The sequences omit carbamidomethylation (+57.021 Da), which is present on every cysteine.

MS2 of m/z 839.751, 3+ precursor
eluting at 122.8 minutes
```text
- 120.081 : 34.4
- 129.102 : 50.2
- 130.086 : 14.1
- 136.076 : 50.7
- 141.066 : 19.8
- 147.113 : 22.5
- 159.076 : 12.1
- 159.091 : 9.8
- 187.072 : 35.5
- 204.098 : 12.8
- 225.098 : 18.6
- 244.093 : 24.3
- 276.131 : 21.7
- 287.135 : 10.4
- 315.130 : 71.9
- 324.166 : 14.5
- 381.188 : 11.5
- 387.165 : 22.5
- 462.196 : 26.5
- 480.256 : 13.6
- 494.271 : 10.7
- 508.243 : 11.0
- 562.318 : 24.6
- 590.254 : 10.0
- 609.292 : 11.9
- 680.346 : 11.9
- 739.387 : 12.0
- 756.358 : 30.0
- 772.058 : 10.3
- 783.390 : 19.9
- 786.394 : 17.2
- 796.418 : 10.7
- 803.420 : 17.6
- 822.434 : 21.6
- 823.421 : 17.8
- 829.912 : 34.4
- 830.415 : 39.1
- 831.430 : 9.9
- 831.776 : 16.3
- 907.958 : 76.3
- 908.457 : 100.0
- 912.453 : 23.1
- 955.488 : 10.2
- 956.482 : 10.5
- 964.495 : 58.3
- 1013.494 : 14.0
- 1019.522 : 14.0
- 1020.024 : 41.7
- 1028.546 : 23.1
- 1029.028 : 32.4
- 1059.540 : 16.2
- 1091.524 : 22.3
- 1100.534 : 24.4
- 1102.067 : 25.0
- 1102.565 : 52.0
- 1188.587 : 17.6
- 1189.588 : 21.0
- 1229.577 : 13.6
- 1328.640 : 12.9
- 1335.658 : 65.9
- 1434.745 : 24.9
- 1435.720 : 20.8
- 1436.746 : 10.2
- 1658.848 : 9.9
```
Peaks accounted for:
m/z 147.113: y1
m/z 783.390: y6
m/z 1059.540: y8
m/z 1188.587: y9
m/z 1335.658: y10
m/z 1434.745: y11
m/z 786.394: y12++
m/z 1658.848: y13
m/z 829.912: y13++
m/z 907.958: y15++
m/z 964.495: y16++
m/z 1028.546: y17++
m/z 1102.067: y18++
m/z 187.072: b2
m/z 315.130: b3
m/z 462.196: b4
m/z 590.254: b5
m/z 129.102: y1-H2O
m/z 130.086: y1-NH3
m/z 609.292: y5-H2O
m/z 955.488: y16-H2O++
m/z 1019.522: y17-H2O++
m/z 1020.024: y17-NH3++
m/z 159.076: a2
m/z 287.135: a3
m/z 225.098: internal SH
m/z 244.093: internal DQ
m/z 324.166: internal VSH
m/z 381.188: internal GVSH
m/z 120.081: immonium F
m/z 136.076: immonium Y
m/z 830.415: y13++ iso1
m/z 908.457: y15++ iso1
m/z 1102.565: y18++ iso1
m/z 1189.588: y9 iso1
ID: ADQFQLGVSHVFEYIRSETYK
Probability correct: 0.99
Modified residues: none
Formula: C115H169N29O35
Calculated mass: 2516.2336 Da
Backbone bonds with an ion: 13 of 20
Species: Homo sapiens
Observed mass: 2516.231 Da
Cleavage: one end was not made by the enzyme

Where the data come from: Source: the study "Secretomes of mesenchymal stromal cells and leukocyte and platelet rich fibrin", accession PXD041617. The sample analysed here came from Homo sapiens. Sample details: material: L-PRF conditioned medium; extract: conditioned medium, 3 kDa ultrafiltration. Cleaved with trypsin. Spectra were recorded on LTQ Orbitrap Elite using HCD fragmentation.